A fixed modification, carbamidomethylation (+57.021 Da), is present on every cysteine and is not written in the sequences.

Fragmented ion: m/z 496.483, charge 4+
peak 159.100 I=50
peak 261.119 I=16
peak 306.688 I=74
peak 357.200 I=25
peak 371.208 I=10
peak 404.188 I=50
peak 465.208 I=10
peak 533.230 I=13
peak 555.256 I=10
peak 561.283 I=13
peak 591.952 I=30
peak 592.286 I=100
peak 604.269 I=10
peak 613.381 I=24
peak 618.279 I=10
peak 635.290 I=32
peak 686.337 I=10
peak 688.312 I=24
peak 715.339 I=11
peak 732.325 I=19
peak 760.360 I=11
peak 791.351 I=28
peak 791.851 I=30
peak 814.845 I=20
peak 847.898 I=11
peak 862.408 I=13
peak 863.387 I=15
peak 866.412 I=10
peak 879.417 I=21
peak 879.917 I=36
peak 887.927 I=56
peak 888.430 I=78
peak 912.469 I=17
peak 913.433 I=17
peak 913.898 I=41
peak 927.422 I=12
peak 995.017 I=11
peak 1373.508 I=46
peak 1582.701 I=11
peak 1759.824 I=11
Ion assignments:
159.100 → z1
261.119 → c2
465.208 → c4
555.256 → z4
561.283 → z9(2+)
715.339 → c13(2+)
760.360 → z13(2+)
847.898 → c15(2+)
862.408 → z15(2+)
Peptide: DQFGSSHSLPEVQQHMR (0.90)
Modifications: none
Elemental formula: C83H127N27O28S
Bond coverage: 6 of 16
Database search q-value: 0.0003
From protein: Protein piccolo (Pclo, Q9QYX7)
Residues: 4318-4334
Measured neutral mass: 1981.903 Da

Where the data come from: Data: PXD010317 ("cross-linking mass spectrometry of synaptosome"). Taxon: Mus musculus. Sample conditions: run type: fraction series; strain: C57BL/6; material: hippocampus; extract: synaptosome fraction; treatment: DSSO cross-linking; fraction: SCX fraction 17. Peptides were produced with trypsin as the protease. The measurements used LTQ Orbitrap Elite as the mass spectrometer and ETD for fragmentation.